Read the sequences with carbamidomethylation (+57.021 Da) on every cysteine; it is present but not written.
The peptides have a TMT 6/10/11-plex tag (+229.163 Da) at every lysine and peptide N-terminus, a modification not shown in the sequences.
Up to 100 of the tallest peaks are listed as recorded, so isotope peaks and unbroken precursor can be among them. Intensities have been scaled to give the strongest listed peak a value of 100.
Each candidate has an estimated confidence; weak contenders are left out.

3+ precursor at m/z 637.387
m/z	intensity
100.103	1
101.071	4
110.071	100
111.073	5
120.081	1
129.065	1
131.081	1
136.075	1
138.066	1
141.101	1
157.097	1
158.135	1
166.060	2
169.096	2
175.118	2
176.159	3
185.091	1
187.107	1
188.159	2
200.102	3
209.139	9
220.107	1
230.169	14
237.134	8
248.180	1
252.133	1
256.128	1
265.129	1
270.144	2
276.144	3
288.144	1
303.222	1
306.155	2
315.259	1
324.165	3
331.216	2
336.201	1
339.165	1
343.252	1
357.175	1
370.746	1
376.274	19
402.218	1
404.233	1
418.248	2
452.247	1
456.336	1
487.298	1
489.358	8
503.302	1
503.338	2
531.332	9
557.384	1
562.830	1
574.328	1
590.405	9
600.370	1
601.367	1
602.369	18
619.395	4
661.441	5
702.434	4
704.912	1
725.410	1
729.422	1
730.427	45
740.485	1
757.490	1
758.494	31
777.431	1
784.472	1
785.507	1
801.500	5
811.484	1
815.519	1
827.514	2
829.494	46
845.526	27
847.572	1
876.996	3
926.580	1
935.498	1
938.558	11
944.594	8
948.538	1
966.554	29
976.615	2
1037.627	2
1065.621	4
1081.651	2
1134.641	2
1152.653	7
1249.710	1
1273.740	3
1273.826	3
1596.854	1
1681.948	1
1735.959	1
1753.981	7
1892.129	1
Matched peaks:
m/z 101.07: imm Q
m/z 110.07: imm H
m/z 111.07: imm H 13C
m/z 141.10: internal-PA-CO
m/z 157.10: internal-SP-CO
m/z 169.10: internal-PA
m/z 185.09: internal-SP
m/z 187.11: internal-VS
m/z 200.10: internal-AQ
m/z 209.14: internal-VH-CO
m/z 230.17: whole tag
m/z 237.13: internal-VH
m/z 252.13: internal-PAT-H2O
m/z 256.13: internal-SPA
m/z 270.14: internal-PAT
m/z 303.22: a1
m/z 306.16: internal-HVS-H2O
m/z 324.17: internal-HVS
m/z 331.22: b1
m/z 336.20: internal-VHV
m/z 357.18: internal-SPAT
m/z 370.75: y5-H2O++
m/z 376.27: y1
m/z 418.25: b2
m/z 489.36: y2
m/z 503.34: a3
m/z 531.33: b3
m/z 590.41: y3
m/z 602.37: b4
m/z 661.44: y4
m/z 702.43: a5
m/z 730.43: b5
m/z 740.49: y5-H2O
m/z 758.49: y5
m/z 801.50: a6
m/z 811.48: b6-H2O
m/z 827.51: y6-H2O
m/z 829.49: b6
m/z 845.53: y6
m/z 926.58: y7-H2O
m/z 938.56: a7
m/z 944.59: y7
m/z 948.54: b7-H2O
m/z 966.55: b7
m/z 1037.63: a8
m/z 1065.62: b8
m/z 1081.65: y8
m/z 1134.64: b9-H2O
m/z 1152.65: b9
m/z 1249.71: b10
Plausible peptides:
1. TSIAQVHVSPATIK (99%)
Modifications: only the fixed ones
Elemental formula: C80[13C]8H150N20[15N]2O24
Theoretical neutral mass: 1909.1402 Da
Bond coverage: 13 of 13
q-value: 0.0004
Observed mass: 1909.139 Da

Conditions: The sample was prepared from Nematostella vectensis. Recorded for this sample: material: decellularized mesoglea (extracellular matrix). Enzyme used for proteolysis: trypsin. What were the spectra measured on? Q Exactive.